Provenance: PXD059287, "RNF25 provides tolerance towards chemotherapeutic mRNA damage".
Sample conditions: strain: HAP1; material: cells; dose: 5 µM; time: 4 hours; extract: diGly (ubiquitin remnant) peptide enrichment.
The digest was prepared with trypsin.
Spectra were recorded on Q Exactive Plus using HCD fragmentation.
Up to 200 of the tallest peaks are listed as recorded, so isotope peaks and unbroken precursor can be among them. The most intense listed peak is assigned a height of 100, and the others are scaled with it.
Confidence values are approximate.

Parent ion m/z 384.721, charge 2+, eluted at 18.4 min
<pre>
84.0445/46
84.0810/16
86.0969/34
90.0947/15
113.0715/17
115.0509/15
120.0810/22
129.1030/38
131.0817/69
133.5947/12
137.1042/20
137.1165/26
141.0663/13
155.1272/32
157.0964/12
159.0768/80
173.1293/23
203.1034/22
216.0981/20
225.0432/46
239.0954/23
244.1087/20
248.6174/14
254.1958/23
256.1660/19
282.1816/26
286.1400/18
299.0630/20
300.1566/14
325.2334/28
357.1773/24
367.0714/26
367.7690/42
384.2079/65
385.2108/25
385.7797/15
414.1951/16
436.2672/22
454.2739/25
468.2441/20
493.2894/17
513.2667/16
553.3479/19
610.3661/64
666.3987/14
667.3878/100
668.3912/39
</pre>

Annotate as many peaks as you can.
mz,ion
155.1272,y(1)
254.1958,y(2)
325.2334,y(3)
454.2739,y(4)
553.3479,y(5)
610.3661,y(6)
667.3878,y(7)
159.0768,b(2)
216.0981,b(3)
137.1165,y(1)-H2O
436.2672,y(4)-H2O
141.0663,b(2)-H2O
131.0817,a(2)
115.0509,int. GG
129.1030,int. GV-CO
157.0964,int. GV
286.1400,int. GVE
300.1566,int. VEA
357.1773,int. GVEA
84.0445,immonium E-H2O
668.3912,y(7) isotope

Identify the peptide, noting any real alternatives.
TGGVEAVK[+8.0142]
How sure: almost certain, 99%

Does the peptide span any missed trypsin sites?
Zero.

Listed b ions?
b2 and b3.